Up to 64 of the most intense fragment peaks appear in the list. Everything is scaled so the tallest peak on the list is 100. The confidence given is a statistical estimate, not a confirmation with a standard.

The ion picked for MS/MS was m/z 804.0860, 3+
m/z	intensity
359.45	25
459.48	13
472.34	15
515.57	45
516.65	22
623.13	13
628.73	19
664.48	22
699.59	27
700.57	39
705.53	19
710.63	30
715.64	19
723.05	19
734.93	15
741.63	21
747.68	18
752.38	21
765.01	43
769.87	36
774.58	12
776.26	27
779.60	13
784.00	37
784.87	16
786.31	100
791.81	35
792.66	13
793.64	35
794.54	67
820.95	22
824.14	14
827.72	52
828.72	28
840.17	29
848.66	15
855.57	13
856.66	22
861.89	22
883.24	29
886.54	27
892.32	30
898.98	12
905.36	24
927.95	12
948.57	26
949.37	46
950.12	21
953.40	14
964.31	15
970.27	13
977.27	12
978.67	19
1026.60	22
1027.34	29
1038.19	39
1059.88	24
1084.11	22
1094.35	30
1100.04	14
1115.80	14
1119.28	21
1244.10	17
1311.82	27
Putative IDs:
- LYQVEYAMEAISNAGAAIGVLAR - high, 90%
Mods: none
Formula: C107H172N28O33S
Matched intensity: 23%
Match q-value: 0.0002
Protein: Proteasome subunit alpha type (SELMODRAFT_178123, D8QW83)
Taxon: Selaginella moellendorffii
Neutral mass: 2409.236 Da
Order taken from the database: L1-I11, S12-A14, G15-A16, L21-R23
Fragment ions: 359.45 -> y3, 515.57 -> y5, 628.73 -> y6, 699.59 -> y7, 827.72 -> y9, 828.72 -> y9 13C, 856.66 -> b16(2+), 883.24 -> b17-18(2+), 892.32 -> b17(2+), 948.57 -> b18(2+), 977.27 -> b19(2+), 1026.60 -> b20(2+), 1311.82 -> b11

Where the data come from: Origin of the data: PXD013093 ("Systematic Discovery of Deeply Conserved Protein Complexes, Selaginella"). Sample from Selaginella moellendorffii. Co-fractionation mass spectrometry of a native protein extract from the spike moss Selaginella moellendorffii to discover conserved protein complexes. One extract from green tissue was separated by size exclusion chromatography and by a triple-column ion exchange series, and each fraction was analysed by LC-MS/MS. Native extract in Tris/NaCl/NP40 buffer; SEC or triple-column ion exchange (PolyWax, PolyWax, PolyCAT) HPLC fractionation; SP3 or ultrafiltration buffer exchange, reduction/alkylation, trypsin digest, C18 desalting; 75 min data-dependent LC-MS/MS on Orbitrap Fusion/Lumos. Recorded for this sample: run type: fraction series; material: green tissue; extract: native protein extract, size exclusion chromatography; fraction: SEC fraction 03. The sample was digested using trypsin. The experiment used Orbitrap Fusion Lumos as its mass spectrometer. Fragment masses are of low resolution, good to about 0.5 m/z.